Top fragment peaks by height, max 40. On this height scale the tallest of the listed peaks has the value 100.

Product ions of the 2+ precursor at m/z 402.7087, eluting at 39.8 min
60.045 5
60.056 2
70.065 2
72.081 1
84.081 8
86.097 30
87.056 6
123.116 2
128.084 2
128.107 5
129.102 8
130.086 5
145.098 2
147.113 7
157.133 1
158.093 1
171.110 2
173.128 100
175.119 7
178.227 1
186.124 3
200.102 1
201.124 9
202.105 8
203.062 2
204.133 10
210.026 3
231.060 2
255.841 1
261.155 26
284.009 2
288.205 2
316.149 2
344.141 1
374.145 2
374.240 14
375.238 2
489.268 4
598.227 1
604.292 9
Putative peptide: SLDDIGGK (confidence 99%)
Chemical formula: C33H57N9O14; Monoisotopic mass: 803.4025 Da; Explained intensity: 80%; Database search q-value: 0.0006; Measured neutral mass: 803.403 Da
Matched peaks:
mz,ion
60.045,a1+
84.081,Imm-K-NH3
86.097,Imm-L/I
129.102,y1-H2O+
130.086,y1-NH3+
147.113,y1+
173.128,a2+
186.124,y2-H2O+
201.124,b2+
204.133,y2+
231.060,internal-DD
261.155,y3+
316.149,b3+
374.240,y4+
489.268,y5+
604.292,y6+

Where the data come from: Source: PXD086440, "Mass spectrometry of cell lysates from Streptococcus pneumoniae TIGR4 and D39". The study covers Streptococcus pneumoniae TIGR4 and Streptococcus pneumoniae D39. Conditions of this sample: strain: D39; genotype: wild type; material: cell lysate; extract: size-exclusion fractions 4-5, >10 kDa, SDS-PAGE band. The enzyme used for digestion was trypsin. Setup: Q Exactive HF, HCD.